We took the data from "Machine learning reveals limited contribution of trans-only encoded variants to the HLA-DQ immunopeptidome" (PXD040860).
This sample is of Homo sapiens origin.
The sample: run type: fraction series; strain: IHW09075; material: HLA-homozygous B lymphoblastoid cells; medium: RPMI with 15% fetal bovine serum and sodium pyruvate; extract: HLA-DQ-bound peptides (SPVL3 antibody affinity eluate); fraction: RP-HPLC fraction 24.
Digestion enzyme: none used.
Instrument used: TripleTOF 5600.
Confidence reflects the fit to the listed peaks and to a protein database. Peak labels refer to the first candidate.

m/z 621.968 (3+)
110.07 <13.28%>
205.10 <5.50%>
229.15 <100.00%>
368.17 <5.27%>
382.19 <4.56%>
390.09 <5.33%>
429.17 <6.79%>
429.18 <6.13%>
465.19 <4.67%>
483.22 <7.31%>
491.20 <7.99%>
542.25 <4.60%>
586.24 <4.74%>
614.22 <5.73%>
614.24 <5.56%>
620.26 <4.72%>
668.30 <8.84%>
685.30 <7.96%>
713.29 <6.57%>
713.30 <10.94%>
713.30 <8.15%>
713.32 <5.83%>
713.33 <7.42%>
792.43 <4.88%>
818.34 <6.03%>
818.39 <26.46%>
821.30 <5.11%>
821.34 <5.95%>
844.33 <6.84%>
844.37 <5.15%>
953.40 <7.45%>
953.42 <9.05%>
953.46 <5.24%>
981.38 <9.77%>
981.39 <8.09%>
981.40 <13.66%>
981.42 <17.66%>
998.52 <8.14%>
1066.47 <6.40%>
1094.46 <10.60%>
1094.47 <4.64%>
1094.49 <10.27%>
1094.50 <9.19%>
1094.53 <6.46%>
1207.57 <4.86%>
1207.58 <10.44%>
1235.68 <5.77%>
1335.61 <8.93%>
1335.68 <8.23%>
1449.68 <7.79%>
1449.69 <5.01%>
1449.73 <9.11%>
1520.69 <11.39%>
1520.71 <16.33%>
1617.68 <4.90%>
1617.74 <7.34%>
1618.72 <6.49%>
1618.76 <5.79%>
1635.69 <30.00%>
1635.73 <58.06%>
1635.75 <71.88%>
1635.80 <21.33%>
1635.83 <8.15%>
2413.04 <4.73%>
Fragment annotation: 229.15 -> y2; 614.22 -> b5; 713.30 -> b6; 844.33 -> b7; 981.39 -> b8; 491.20 -> b8^2; 1094.47 -> b9; 1207.57 -> b10; 1335.61 -> b11; 668.30 -> b11^2; 1449.68 -> b12; 1520.71 -> b13; 1635.73 -> b14; 818.39 -> b14^2; 1617.74 -> b14-H2O; 1618.72 -> b14-NH3; 205.10 -> a2; 685.30 -> a6; 953.40 -> a8; 1066.47 -> a9; 368.17 -> int. HVM; 382.19 -> int. MHL; 429.18 -> int. QNAD; 110.07 -> imm. H; 1618.76 -> b14-H2O+i
Sequence: MTEDHVMHLLQNADPL
How sure: 0.99
Modified residues: none
Chemical formula: C79H126N22O26S2
Calculated mass: 1862.8655 Da
Bond coverage: 10 of 15
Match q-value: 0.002
Precursor neutral mass: 1862.882 Da
Residues whose order the peaks leave open: M1-H5, P15-L16